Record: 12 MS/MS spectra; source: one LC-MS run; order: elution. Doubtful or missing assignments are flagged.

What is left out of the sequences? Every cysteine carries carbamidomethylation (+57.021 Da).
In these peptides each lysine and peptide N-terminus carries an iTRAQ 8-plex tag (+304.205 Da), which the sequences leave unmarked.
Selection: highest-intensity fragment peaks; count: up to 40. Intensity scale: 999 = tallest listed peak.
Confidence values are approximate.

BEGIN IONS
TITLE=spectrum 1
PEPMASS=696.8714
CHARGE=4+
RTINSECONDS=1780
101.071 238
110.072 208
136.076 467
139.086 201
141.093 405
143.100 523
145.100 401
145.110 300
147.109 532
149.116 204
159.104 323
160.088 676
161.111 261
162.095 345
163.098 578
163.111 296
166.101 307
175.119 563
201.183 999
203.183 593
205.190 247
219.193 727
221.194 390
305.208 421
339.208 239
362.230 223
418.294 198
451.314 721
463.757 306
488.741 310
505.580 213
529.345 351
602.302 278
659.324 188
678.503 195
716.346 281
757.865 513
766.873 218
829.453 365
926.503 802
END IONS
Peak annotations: 175.119 (y1+ +R), 529.345 (y5+), 829.453 (y9+), 926.503 (y10+ +P), 463.757 (y10++), 488.741 (b5++), 602.302 (b7++ +VQ), 659.324 (b8++ +N), 716.346 (b9++ +N), 766.873 (b10++ +T), 757.865 (b10-H2O++), 101.071 (Q immonium), 110.072 (H immonium), 136.076 (Y immonium)
Best hit: QYDHQVQNNTVILPGGADAAVIR picked at isotope +1
Conf.: 0.90
Taxon: Microcystis aeruginosa

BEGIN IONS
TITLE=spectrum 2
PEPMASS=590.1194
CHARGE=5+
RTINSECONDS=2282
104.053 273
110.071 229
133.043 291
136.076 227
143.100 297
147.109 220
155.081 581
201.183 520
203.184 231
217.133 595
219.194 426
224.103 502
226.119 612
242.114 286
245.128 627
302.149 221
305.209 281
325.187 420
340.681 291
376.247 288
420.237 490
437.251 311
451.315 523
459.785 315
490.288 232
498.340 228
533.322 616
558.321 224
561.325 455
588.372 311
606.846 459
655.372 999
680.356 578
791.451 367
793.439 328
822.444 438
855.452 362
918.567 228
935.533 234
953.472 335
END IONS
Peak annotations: 451.315 (y1+ +K), 588.372 (y2+ +H), 558.321 (y7++), 606.846 (y8++ +P), 655.372 (y9++ +P), 437.251 (y9+++), 420.237 (b1+ +D), 533.322 (b2+ +I), 680.356 (b3+ +M(+15.99)), 793.439 (b4+ +L), 953.472 (b5+ +C), 224.103 (int PGS-H2O), 242.114 (int PGS), 104.053 (M immonium), 110.071 (H immonium), 133.043 (C(cam) immonium), 305.209 (tag ion)
Best hit: DIM(+15.99)LCPGSVPFVPPGIEIDHK picked at isotope +1
Conf.: 0.99
Taxon: Microcystis aeruginosa

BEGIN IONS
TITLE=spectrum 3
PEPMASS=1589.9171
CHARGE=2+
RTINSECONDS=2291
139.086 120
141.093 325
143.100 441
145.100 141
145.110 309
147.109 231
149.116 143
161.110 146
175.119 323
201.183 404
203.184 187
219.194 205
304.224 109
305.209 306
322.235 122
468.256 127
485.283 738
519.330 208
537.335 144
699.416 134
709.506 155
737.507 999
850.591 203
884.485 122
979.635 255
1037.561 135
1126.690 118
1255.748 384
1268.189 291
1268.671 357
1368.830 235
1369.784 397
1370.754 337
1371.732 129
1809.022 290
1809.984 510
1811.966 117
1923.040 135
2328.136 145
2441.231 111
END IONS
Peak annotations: 175.119 (y1+ +R), 485.283 (y4+ +PVN), 699.416 (y6+ +TI), 884.485 (y8+ +GQ), 1809.022 (y18+), 737.507 (b1+ +K), 850.591 (b2+ +I), 979.635 (b3+ +E), 1126.690 (b4+ +F), 1255.748 (b5+ +E), 1368.830 (b6+ +L), 468.256 (y4-NH3+), 709.506 (a1+), 305.209 (tag ion)
Best hit: KIEFELPGATLPSSLTGQTIPVNR picked at isotope +2
Conf.: 0.45
Next best: KIEFELPGATLPSSLTGQ(+0.98)TIPVNR picked at isotope +1, 0.45
The 1 Da shift has two readings: isotope or deamidation.
Taxon: Microcystis aeruginosa

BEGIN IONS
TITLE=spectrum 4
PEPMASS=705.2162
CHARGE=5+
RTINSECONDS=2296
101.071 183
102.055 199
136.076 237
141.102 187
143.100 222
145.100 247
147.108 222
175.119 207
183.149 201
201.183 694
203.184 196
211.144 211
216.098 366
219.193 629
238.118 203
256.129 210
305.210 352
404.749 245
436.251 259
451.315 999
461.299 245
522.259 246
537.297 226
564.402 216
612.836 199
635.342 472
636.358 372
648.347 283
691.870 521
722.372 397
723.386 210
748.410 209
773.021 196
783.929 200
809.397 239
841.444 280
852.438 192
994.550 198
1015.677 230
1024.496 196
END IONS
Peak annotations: 451.315 (y1+ +K), 564.402 (y2+ +I), 1015.677 (y7+), 773.021 (y9++ +PK), 436.251 (b1+ +M), 537.297 (b2+ +T), 852.438 (b5+ +VSE), 238.118 (int PAS-H2O), 256.129 (int PAS), 101.071 (Q immonium), 102.055 (E immonium), 305.210 (tag ion)
Best hit: MTVSESQNLTPASLVNPKPLVAAIK picked at isotope +1
Conf.: 0.75
Next best: MTVSESQN(+0.98)LTPASLVNPKPLVAAIK, 0.05; MTVSESQNLTPASLVN(+0.98)PKPLVAAIK, 0.05
The 1 Da shift has two readings: isotope or deamidation.
Taxon: Microcystis aeruginosa

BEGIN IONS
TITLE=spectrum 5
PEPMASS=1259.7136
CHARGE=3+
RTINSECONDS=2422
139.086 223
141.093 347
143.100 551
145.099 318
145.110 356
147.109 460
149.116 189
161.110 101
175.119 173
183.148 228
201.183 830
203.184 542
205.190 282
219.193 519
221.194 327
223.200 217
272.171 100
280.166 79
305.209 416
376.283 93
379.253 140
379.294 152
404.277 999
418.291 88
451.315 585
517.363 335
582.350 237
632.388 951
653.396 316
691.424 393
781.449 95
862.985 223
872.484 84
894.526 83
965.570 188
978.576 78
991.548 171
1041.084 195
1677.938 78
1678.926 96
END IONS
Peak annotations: 451.315 (y1+ +K), 582.350 (y2+ +M), 653.396 (y3+ +A), 781.449 (y4+ +Q), 894.526 (y5+ +I), 965.570 (y6+ +A), 1677.938 (y13+), 404.277 (b1+ +V), 517.363 (b2+ +L), 632.388 (b3+ +N(+0.98)), 862.985 (b10-NH3++), 991.548 (b13-NH3++), 1041.084 (b14-NH3++), 376.283 (a1+), 305.209 (tag ion)
Best hit: VLN(+0.98)GLKETYNSLGVPISSTVQAIQAMK picked at isotope +2
Conf.: 0.90
Taxon: Microcystis aeruginosa

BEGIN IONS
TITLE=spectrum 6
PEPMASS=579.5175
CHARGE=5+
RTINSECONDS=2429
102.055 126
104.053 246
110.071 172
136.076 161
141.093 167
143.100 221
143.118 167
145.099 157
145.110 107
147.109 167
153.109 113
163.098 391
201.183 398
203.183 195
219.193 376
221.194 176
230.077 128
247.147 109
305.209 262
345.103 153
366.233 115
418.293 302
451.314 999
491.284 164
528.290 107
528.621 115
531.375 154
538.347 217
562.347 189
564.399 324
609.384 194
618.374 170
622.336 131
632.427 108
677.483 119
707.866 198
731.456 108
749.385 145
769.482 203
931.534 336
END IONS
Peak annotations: 451.314 (y1+ +K), 564.399 (y2+ +I), 677.483 (y3+ +L), 418.293 (b1+ +I), 531.375 (b2+ +I), 632.427 (b3+ +T), 769.482 (b4+ +H), 491.284 (b6++ +PN(+0.98)), 622.336 (b8++ +FN(+0.98)), 707.866 (b10++ +GN), 749.385 (b11-H2O++), 345.103 (int DND), 104.053 (M immonium), 110.071 (H immonium), 305.209 (tag ion)
Best hit: IITHPN(+0.98)FN(+0.98)GNTLDNDIMLIK
Conf.: 0.85
Next best: IITHPN(+0.98)FNGN(+0.98)TLDNDIMLIK, 0.05
These differ only in where the modification sits.
Precursor mass error: -0.2 ppm | Taxon: Sus scrofa

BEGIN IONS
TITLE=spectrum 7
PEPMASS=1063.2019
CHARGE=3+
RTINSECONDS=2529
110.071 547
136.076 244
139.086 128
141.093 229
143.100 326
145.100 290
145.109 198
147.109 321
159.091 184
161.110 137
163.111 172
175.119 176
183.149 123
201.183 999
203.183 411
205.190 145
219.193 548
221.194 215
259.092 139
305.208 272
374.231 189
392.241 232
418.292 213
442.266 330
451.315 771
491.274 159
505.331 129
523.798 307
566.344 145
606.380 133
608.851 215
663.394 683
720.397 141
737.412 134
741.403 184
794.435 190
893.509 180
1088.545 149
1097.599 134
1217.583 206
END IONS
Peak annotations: 451.315 (y1+ +K), 566.344 (y2+ +D), 663.394 (y3+ +P), 392.241 (b1+ +S), 505.331 (b2+ +L), 606.380 (b3+ +T), 737.412 (b4+ +M), 794.435 (b5+ +G), 893.509 (b6+ +V), 1097.599 (b8+ +GF), 110.071 (H immonium), 159.091 (W immonium)
Best hit: SLTMGVGFFQWDEDHLQEVPDK picked at isotope +1
Conf.: 0.75
Next best: SLTMGVGFFQ(+0.98)WDEDHLQEVPDK, 0.05; SLTMGVGFFQWDEDHLQ(+0.98)EVPDK, 0.05
The 1 Da shift has two readings: isotope or deamidation.
Taxon: Microcystis aeruginosa

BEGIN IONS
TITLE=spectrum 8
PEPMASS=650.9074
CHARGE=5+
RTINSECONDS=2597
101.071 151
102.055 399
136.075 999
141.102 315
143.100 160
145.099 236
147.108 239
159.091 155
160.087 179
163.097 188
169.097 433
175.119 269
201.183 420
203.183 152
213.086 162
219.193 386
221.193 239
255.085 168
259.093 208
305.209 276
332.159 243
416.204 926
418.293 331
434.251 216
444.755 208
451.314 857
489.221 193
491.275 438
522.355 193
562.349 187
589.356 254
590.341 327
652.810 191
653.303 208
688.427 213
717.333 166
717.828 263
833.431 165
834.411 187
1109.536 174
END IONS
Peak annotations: 175.119 (y1+ +R), 489.221 (y4+ +PCG), 416.204 (y6++ +WR), 652.810 (y11++), 717.333 (y12++ +E), 434.251 (b1+ +E), 491.275 (b2+ +G), 590.341 (b3+ +V), 833.431 (b5+ +EN), 1109.536 (b7+ +FE), 562.349 (a3+), 332.159 (int PAY), 102.055 (E immonium), 136.075 (Y immonium), 159.091 (W immonium), 305.209 (tag ion)
Best hit: EGVENFEPAYLFDEGSTIDWRPCGR picked at isotope +2
Conf.: 0.75
Next best: EGVEN(+0.98)FEPAYLFDEGSTIDWRPCGR picked at isotope +1, 0.15
The 1 Da shift has two readings: isotope or deamidation.
Taxon: Microcystis aeruginosa

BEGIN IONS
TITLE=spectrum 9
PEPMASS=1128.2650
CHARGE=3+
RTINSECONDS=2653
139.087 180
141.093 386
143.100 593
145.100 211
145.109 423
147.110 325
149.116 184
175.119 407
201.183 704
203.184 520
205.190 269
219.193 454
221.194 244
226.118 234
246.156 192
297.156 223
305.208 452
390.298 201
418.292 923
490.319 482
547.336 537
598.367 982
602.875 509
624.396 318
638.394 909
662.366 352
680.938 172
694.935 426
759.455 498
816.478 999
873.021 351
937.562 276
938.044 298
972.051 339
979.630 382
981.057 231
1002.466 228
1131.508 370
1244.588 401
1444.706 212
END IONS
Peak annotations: 175.119 (y1+ +R), 246.156 (y2+ +A), 662.366 (y6+), 418.292 (b1+ +I), 547.336 (b2+ +E), 979.630 (b3+ +K), 490.319 (b3++), 602.875 (b5++ +PQ), 638.394 (b6++ +A), 694.935 (b7++ +I), 759.455 (b8++ +E), 816.478 (b9++ +N), 873.021 (b10++ +L), 981.057 (b12++ +ES), 598.367 (y6-CH4SO+), 1002.466 (y9-CH4SO+), 1131.508 (y10-CH4SO+), 1244.588 (y11-CH4SO+), 1444.706 (y13-CH4SO+), 972.051 (b12-H2O++), 390.298 (a1+), 226.118 (int PQ), 297.156 (int PQA), 305.208 (tag ion)
Best hit: IEKPQAIENLESIIEECDGIM(+15.99)VAR picked at isotope +1
Conf.: 0.99
Taxon: Microcystis aeruginosa

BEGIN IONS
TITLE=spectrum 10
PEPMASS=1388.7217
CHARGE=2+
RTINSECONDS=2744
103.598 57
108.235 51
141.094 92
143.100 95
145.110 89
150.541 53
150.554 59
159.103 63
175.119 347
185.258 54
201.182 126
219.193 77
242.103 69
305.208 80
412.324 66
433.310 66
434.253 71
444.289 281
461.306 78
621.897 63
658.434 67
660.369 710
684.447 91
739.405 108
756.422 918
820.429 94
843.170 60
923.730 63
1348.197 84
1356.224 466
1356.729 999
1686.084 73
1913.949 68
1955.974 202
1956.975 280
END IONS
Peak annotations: 175.119 (y1+ +R), 444.289 (y4+ +GIV), 660.369 (y6+ +SE), 1955.974 (y17+), 461.306 (b1+ +R), 820.429 (b4+ +M(+15.99)PN(+0.98)), 756.422 (b4-CH4SO+), 433.310 (a1+), 305.208 (tag ion), 1956.975 (y17+ 13C)
Best hit: RM(+15.99)PN(+0.98)FFETFPVVLTDSEGIVR picked at isotope +1
Conf.: 0.80
Next best: RM(+15.99)PNFFETFPVVLTDSEGIVR picked at isotope +2, 0.05
The 1 Da shift has two readings: isotope or deamidation.
Taxon: Microcystis aeruginosa

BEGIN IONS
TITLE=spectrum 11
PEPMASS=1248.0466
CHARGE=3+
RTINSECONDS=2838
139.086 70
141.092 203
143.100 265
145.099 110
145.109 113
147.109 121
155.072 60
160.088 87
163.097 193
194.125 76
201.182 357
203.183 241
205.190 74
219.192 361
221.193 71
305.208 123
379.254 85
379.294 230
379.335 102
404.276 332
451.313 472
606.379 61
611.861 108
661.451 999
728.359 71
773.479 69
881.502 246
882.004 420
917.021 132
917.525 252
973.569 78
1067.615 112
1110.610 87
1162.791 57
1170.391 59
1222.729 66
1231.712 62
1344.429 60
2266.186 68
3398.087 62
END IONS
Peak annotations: 451.313 (y1+ +K), 661.451 (y3+ +PL), 404.276 (b1+ +V), 1222.729 (b6+), 611.861 (b6++), 773.479 (b9++ +PLL), 881.502 (b11++ +TD), 917.021 (b12++ +A), 973.569 (b13++ +I), 1231.712 (y9-CH4SO+), 305.208 (tag ion), 882.004 (b11++ 13C), 917.525 (b12++ 13C)
Best hit: VGEEAKPLLTDAIADSILSETM(+15.99)AVPLK picked at isotope +2
Conf.: 0.90
Taxon: Microcystis aeruginosa

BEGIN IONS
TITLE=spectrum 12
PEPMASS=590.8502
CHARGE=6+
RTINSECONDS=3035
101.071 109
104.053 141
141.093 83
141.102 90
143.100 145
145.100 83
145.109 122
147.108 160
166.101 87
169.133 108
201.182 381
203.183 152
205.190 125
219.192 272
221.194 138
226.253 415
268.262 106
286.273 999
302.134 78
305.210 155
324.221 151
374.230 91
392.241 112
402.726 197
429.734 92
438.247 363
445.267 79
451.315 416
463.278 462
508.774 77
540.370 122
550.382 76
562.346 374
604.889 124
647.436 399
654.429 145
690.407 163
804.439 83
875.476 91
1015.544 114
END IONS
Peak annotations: 451.315 (y1+ +K), 550.382 (y2+ +V), 647.436 (y3+ +P), 324.221 (y3++), 540.370 (y4++ +K), 604.889 (y5++ +E), 654.429 (y6++ +V), 392.241 (b1+ +S), 463.278 (b2+ +A), 562.346 (b3+ +V), 690.407 (b4+ +Q), 804.439 (b5+ +N), 875.476 (b6+ +A), 445.267 (b2-H2O+), 1015.544 (b8-H2O+), 302.134 (int TEA), 101.071 (Q immonium), 104.053 (M immonium), 305.210 (tag ion)
Best hit: SAVQNAASIAGMVLTTEALVVEKPVK picked at isotope +1
Conf.: 0.90
Taxon: Microcystis aeruginosa

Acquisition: organism=Microcystis aeruginosa. Cells ground in liquid nitrogen, TCA/acetone precipitation, SDT lysis, FASP trypsin digestion, 8-plex iTRAQ labelling, pooled, SCX fractionation into 15 fractions, C18 nanoLC-MS/MS (60 min) on Q Exactive, positive mode, top-10 HCD. Proteolysis: trypsin. MS2 spectra: HCD, acquired on Q Exactive HF.